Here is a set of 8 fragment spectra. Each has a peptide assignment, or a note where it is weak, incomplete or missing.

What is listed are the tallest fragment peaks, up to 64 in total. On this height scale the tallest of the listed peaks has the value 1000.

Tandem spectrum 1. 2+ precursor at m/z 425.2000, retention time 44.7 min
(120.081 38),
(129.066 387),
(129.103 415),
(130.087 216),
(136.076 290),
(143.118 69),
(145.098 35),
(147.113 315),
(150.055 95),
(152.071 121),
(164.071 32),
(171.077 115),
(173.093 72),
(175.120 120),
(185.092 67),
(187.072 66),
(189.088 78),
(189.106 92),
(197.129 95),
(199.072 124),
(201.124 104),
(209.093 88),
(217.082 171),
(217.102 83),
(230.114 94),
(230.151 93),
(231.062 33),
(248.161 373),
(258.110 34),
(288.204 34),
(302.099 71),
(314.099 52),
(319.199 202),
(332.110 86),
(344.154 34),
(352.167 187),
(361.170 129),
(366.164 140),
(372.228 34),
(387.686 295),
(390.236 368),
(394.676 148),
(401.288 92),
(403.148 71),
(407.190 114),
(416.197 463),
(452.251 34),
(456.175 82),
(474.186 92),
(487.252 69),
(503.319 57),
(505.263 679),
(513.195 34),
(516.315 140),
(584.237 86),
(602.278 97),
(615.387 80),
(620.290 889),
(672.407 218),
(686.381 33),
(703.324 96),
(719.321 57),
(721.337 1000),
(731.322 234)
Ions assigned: y1 +K (147.113) | y2 +T (248.161) | y3 +A (319.199) | y4 +A (390.236) | y5 +D (505.263) | y6 +D (620.290) | y7 +T (721.337) | y7²⁺ (361.170) | b2 +GA (129.066) | b3 +T (230.114) | y1-H2O (129.103) | y1-NH3 (130.087) | y2-H2O (230.151) | y4-H2O (372.228) | y5-H2O (487.252) | y6-H2O (602.278) | y7-H2O (703.324) | y7-H2O²⁺ (352.167) | y8-H2O²⁺ (387.686) | b6-H2O (513.195) | b7-H2O (584.237) | p-H2O²⁺ (416.197) | int. AT-CO (145.098) | int. AT (173.093) | int. DA (187.072) | int. TD-CO (189.088) | int. TD-H2O (199.072) | int. TD (217.082) | int. DD (231.062) | int. DAA (258.110) | int. DDA (302.099) | int. TDD-H2O (314.099) | int. TDD (332.110) | int. ATDD (403.148)
Top hit: GATDDAATK
Estimated confidence: strong, 90%
Runners-up: none
Calculated monoisotopic mass: 848.3876 Da
Bonds covered: 7 of 8
Source protein: Mesencephalic astrocyte-derived neurotrophic factor (MANF, P55145)
Position in protein: 79-87
Stretches of unproven order: G1-A2

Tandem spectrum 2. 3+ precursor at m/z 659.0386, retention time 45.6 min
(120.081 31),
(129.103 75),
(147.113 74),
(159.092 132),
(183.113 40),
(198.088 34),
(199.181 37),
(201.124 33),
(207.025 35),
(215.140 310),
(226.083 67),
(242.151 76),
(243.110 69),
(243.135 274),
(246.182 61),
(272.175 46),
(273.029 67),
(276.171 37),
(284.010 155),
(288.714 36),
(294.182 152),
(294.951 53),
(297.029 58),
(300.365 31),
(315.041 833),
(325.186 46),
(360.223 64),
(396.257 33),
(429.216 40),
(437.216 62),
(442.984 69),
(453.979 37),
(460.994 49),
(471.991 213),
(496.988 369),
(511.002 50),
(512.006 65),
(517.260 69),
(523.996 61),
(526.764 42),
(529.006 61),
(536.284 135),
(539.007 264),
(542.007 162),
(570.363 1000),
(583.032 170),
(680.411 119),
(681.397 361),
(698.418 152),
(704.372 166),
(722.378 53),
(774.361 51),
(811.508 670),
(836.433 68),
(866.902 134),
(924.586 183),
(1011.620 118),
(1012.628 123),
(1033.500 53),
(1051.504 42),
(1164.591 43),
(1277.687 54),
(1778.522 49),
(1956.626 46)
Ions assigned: y1 +K (147.113) | y2 +V (246.182) | y3 +N (360.223) | y5 +PL (570.363) | y6 +Q (698.418) | y7 +L (811.508) | y8 +L (924.586) | y9 +S (1011.620) | b4 (437.216) | b5 +V (536.284) | b7 +SV (722.378) | b8 +N (836.433) | b10 +QS (1051.504) | b11 +L (1164.591) | b12 +L (1277.687) | y1-H2O (129.103) | y6-NH3 (681.397) | b7-H2O (704.372) | b10-H2O (1033.500) | b10-H2O²⁺ (517.260) | int. SL-H2O (183.113) | int. SL (201.124) | int. LQ (242.151) | int. NQ (243.110) | int. PLN (325.186) | y9 13C (1012.628)
Top hit: GIHEVSVNQSLLQPLNVK
Estimated confidence: very strong, 99%
Runners-up: none
Calculated monoisotopic mass: 1974.0898 Da
Bonds covered: 12 of 17
Source protein: Keratin, type II cytoskeletal 2 epidermal (KRT2, P35908)
Position in protein: 149-166
Stretches of unproven order: G1-E4, S6-V7, P14-L15

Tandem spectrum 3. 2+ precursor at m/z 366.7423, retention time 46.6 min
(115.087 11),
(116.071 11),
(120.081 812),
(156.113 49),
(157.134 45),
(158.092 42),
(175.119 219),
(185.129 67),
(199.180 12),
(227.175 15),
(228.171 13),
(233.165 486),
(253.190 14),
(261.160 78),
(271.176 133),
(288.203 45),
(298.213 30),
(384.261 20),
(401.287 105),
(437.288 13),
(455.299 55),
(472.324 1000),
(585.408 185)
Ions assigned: y1 +R (175.119) | y2 +L (288.203) | y3 +L (401.287) | y4 +A (472.324) | y5 +L (585.408) | b2 +FL (261.160) | y1-NH3 (158.092) | y2-NH3 (271.176) | y3-NH3 (384.261) | y4-NH3 (455.299) | a2 (233.165) | int. LA-CO (157.134) | int. LA (185.129) | int. LL-CO (199.180) | int. LL (227.175) | int. LAL (298.213) | Imm-F (120.081)
Top hit: FLALLR
Estimated confidence: moderate, 80%
Runners-up: FLAILR (very weak, 15%); FIALLR (very weak, 5%)
The I/L forms fit the peaks equally well.

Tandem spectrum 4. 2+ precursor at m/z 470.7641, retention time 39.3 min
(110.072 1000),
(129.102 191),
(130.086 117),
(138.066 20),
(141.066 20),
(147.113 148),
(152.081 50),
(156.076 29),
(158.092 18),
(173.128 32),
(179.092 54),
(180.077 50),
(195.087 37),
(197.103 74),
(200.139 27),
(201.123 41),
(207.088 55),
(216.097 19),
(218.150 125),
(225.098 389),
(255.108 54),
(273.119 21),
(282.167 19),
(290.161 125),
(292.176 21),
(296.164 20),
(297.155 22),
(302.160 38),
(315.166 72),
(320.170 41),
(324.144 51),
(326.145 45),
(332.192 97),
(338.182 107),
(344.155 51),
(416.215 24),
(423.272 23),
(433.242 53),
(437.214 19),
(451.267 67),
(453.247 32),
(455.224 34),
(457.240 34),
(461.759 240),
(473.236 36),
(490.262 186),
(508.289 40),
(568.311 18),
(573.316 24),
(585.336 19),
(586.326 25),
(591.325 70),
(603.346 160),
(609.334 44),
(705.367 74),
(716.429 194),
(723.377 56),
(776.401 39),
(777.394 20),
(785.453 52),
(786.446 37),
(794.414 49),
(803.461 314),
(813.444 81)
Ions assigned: y1 +K (147.113) | y2 +A (218.150) | y3 +N (332.192) | y4 +T (433.242) | y5 +G (490.262) | y6 +L (603.346) | y7 +L (716.429) | y8 +S (803.461) | b2 +HS (225.098) | b3 +L (338.182) | b4 +L (451.267) | b5 +G (508.289) | b6 +T (609.334) | b7 +N (723.377) | b8 +A (794.414) | y1-H2O (129.102) | y1-NH3 (130.086) | y2-H2O (200.139) | y2-NH3 (201.123) | y3-NH3 (315.166) | y4-NH3 (416.215) | y5-NH3 (473.236) | y6-H2O (585.336) | y8-H2O (785.453) | b2-H2O (207.088) | b3-H2O (320.170) | b6-H2O (591.325) | b6-H2O²⁺ (296.164) | b7-H2O (705.367) | b8-H2O (776.401) | b8-NH3 (777.394) | a2 (197.103) | a4 (423.272) | p-H2O²⁺ (461.759) | int. TN (216.097) | int. GTN-H2O (255.108) | int. GTN (273.119) | int. GTNA (344.155) | Imm-H (110.072)
Top hit: HSLLGTNAK
Estimated confidence: very strong, 99%
Runners-up: none
Calculated monoisotopic mass: 939.5138 Da
Bonds covered: 8 of 8
Source protein: Histamine N-methyltransferase (HNMT, P50135)
Position in protein: 159-167
Stretches of unproven order: none

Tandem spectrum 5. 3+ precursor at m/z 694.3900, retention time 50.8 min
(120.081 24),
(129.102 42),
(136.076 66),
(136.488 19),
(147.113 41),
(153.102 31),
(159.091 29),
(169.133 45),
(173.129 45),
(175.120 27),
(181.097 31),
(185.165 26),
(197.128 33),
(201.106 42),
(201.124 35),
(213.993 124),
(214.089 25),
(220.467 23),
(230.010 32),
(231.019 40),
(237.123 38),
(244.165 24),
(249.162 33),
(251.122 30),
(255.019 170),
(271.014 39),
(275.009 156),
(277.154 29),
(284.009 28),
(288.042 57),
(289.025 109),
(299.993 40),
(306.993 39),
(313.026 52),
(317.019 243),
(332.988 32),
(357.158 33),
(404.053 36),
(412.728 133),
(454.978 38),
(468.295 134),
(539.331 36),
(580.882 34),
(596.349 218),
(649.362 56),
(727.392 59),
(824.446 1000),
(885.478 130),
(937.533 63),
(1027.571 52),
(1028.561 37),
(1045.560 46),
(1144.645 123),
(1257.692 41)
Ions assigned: y1 +R (175.120) | y4 +PVP (468.295) | y5 +A (539.331) | y6 +G (596.349) | y7 +M (727.392) | y8 +P (824.446) | y8²⁺ (412.728) | y9 +L (937.533) | b8 (649.362) | b12 (1045.560) | b13 +V (1144.645) | b12-H2O (1027.571) | int. PV-CO (169.133) | int. TV-CO (173.129) | int. PV (197.128) | int. TV (201.124) | int. PMGA (357.158)
Top hit: AAPVGPVGPTPTVLPMGAPVPR
Estimated confidence: strong, 90%
Runners-up: none
Calculated monoisotopic mass: 2080.1503 Da
Bonds covered: 9 of 21
Source protein: Splicing factor 3B subunit 2 (SF3B2, Q13435)
Position in protein: 224-245
Stretches of unproven order: A1-G8, P9-T12, P19-P21

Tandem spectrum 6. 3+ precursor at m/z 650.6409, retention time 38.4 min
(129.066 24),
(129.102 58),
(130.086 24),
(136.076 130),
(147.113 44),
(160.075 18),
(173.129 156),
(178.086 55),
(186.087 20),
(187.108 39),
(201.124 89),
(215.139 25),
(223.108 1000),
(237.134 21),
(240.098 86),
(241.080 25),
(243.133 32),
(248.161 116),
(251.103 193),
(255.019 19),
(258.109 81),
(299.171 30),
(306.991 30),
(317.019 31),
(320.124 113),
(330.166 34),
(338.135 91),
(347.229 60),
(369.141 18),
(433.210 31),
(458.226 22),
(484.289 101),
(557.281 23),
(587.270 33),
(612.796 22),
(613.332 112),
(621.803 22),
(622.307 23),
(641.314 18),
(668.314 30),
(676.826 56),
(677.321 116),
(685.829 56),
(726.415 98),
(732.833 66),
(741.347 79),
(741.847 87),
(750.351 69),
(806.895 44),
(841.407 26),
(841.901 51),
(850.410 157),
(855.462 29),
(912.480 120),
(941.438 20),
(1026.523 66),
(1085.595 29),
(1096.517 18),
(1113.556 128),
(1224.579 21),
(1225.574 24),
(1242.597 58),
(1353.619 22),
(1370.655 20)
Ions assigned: y1 +K (147.113) | y2 +T (248.161) | y3 +V (347.229) | y4 +H (484.289) | y5 +E (613.332) | y6 +I (726.415) | y7 +E (855.462) | y8 +G (912.480) | y9 +N (1026.523) | y10 +S (1113.556) | y10²⁺ (557.281) | y11 +E (1242.597) | y11²⁺ (621.803) | y12 +Q (1370.655) | y12²⁺ (685.829) | y13²⁺ +E (750.351) | y14²⁺ +L (806.895) | y15²⁺ +S (850.410) | b2 +SY (251.103) | b3 +S (338.135) | y1-H2O (129.102) | y1-NH3 (130.086) | y11-H2O (1224.579) | y11-NH3 (1225.574) | y11-H2O²⁺ (612.796) | y12-NH3 (1353.619) | y12-H2O²⁺ (676.826) | y12-NH3²⁺ (677.321) | y13-H2O²⁺ (741.347) | y13-NH3²⁺ (741.847) | y15-H2O²⁺ (841.407) | y15-NH3²⁺ (841.901) | b3-H2O (320.124) | b4-H2O (433.210) | a2 (223.108) | int. SL-CO (173.129) | int. SL (201.124) | int. LE-CO (215.139) | int. HV (237.134) | int. EQ-H2O (240.098) | int. LE (243.133) | int. EQ (258.109) | int. SLE (330.166) | int. SLEQ (458.226) | Imm-Y (136.076) | y11²⁺ 13C (622.307)
Top hit: SYSLEQESNGEIEHVTK
Estimated confidence: very strong, 99%
Runners-up: none
Calculated monoisotopic mass: 1948.9014 Da
Bonds covered: 15 of 16
Source protein: Condensin-2 complex subunit D3 (NCAPD3, P42695)
Position in protein: 1394-1410
Stretches of unproven order: S1-Y2

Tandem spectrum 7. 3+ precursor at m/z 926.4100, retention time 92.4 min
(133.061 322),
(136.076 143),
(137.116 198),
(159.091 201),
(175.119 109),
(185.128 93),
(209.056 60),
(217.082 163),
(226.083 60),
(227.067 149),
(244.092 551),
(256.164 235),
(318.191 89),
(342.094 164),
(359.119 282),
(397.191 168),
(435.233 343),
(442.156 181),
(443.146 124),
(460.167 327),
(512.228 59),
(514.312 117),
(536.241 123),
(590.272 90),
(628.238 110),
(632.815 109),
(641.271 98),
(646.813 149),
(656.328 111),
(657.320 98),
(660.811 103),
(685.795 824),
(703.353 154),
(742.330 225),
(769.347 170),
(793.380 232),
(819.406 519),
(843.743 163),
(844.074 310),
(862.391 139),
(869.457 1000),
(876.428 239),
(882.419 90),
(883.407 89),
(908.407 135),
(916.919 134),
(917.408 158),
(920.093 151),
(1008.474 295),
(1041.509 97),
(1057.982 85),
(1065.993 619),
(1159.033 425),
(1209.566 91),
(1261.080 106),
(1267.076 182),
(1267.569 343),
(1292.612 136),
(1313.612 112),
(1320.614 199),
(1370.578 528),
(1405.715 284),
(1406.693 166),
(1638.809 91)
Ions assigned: y1 +R (175.119) | y4 +PNK (514.312) | y8 (869.457) | y8²⁺ (435.233) | y10 +GD (1041.509) | y13 +SGQ (1313.612) | y13²⁺ (657.320) | y16²⁺ +PNL (819.406) | y17²⁺ +N (876.428) | y19²⁺ +YT (1008.474) | y20²⁺ +D (1065.993) | y21²⁺ +W (1159.033) | y22²⁺ +T (1209.566) | y23²⁺ +D (1267.076) | b2 +DQ (244.092) | b3 +D (359.119) | b4 +T (460.167) | b2-H2O (226.083) | b2-NH3 (227.067) | b3-NH3 (342.094) | b4-H2O (442.156) | b4-NH3 (443.146) | b5-H2O (628.238) | int. DT (217.082) | Imm-Y (136.076) | Imm-W (159.091) | y23²⁺ 13C (1267.569)
Top hit: DQDTWDYTNPNLSGQGDPGSNPNKR via the M+1 peak
Estimated confidence: strong, 90%
Runners-up: none
Calculated monoisotopic mass: 2775.2121 Da
Bonds covered: 12 of 24
Source protein: Heterogeneous nuclear ribonucleoprotein L (HNRNPL, P14866)
Position in protein: 279-303
Stretches of unproven order: D1-Q2, Y7-T8, P10-L12, S13-Q15, G16-D17, P18-N21, P22-K24

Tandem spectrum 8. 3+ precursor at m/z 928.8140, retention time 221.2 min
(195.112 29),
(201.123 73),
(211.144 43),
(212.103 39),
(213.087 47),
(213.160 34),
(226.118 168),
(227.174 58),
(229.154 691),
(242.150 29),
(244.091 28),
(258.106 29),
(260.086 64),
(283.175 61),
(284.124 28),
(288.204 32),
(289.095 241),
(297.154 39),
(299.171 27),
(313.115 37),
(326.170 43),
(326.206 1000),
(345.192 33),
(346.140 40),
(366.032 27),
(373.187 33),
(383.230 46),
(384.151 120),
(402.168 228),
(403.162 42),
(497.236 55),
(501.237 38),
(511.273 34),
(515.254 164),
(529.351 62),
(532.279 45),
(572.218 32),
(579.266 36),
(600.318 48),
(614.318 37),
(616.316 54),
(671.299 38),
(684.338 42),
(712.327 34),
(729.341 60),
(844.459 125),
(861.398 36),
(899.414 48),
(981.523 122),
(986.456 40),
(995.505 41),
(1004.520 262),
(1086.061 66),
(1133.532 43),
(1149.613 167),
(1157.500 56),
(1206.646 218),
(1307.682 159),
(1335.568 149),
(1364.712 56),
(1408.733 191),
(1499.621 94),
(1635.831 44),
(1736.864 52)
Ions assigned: y4 (529.351) | y6 +WE (844.459) | y7 +H (981.523) | y9 +PA (1149.613) | y10 +G (1206.646) | y11 +T (1307.682) | y12 +T (1408.733) | y18²⁺ (1004.520) | y19²⁺ +Y (1086.061) | b2 +C(cam)Q (289.095) | b15 (1635.831) | y18-H2O²⁺ (995.505) | int. PGA (226.118) | int. PGAF (373.187)
Top hit: C(cam)QLLVYPGAFNLTTGPAHWELLQR
Estimated confidence: strong, 90%
Runners-up: none
Calculated monoisotopic mass: 2783.4217 Da
Bonds covered: 10 of 23
Source protein: Omega-amidase NIT2 (NIT2, Q9NQR4)
Position in protein: 170-193
Stretches of unproven order: C1-Q2, L3-V5, P7-L12, P16-A17, W19-E20, L21-R24

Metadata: Sample origin: Homo sapiens. Fragmented using HCD.